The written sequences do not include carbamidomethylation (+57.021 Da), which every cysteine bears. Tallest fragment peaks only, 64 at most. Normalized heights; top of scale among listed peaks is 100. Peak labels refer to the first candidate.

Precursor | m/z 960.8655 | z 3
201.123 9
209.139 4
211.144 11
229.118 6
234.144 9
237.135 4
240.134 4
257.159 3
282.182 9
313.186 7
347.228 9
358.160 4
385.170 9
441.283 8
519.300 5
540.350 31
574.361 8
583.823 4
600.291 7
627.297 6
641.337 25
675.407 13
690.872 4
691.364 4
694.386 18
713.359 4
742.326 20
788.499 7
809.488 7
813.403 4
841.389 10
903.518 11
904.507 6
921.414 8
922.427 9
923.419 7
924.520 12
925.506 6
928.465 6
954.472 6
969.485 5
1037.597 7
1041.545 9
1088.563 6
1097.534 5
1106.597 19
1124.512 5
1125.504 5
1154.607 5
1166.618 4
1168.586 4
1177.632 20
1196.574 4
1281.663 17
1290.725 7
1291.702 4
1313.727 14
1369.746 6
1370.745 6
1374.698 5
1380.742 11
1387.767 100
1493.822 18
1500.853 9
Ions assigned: no assignments
Peptide candidates: unidentified

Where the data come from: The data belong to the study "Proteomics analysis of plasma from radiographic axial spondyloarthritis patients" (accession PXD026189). Biological source: Homo sapiens. Sample details: material: depleted plasma; time: baseline; treatment: none (pre-treatment); clinical group: axial spondyloarthritis, non-responder. Digestion was done with trypsin. The experiment used Q Exactive HF as its mass spectrometer.